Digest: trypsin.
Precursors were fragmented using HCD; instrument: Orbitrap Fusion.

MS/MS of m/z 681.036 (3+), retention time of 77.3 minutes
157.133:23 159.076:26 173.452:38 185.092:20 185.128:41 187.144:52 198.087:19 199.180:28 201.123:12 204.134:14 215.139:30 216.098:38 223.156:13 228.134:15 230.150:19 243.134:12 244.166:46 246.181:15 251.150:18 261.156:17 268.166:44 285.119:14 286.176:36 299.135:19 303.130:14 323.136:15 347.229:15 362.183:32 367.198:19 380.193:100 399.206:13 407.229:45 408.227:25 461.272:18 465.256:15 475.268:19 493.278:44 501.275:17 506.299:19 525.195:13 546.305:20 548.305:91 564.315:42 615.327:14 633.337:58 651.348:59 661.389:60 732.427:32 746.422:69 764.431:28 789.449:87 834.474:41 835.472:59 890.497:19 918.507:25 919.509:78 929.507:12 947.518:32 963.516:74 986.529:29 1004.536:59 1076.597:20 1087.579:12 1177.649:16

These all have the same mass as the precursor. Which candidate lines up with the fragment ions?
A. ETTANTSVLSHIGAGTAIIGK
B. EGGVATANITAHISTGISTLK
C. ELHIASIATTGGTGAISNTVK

Option C, ELHIASIATTGGTGAISNTVK.

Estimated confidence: secure
Ions assigned: 246.181 [y2] | 347.229 [y3] | 461.272 [y4] | 548.305 [y5] | 661.389 [y6] | 732.427 [y7] | 789.449 [y8] | 890.497 [y9] | 947.518 [y10] | 1004.536 [y11] | 243.134 [b2] | 380.193 [b3] | 493.278 [b4] | 564.315 [b5] | 651.348 [b6] | 764.431 [b7] | 835.472 [b8] | 929.507 [y10-H2O] | 465.256 [y10-H2O^2+] | 986.529 [y11-H2O] | 1087.579 [y12-H2O] | 362.183 [b3-H2O] | 475.268 [b4-H2O] | 546.305 [b5-H2O] | 633.337 [b6-H2O] | 746.422 [b7-H2O] | 918.507 [b9-H2O] | 215.139 [a2] | 157.133 [internal IA-CO] | 159.076 [internal AS] | 185.128 [internal IA] | 198.087 [internal NT-H2O] | 201.123 [internal SI] | 216.098 [internal NT] | 223.156 [internal LH-CO] | 251.150 [internal LH] | 268.166 [internal IAT-H2O] | 285.119 [internal SNT-H2O] | 286.176 [internal IAT] | 303.130 [internal SNT]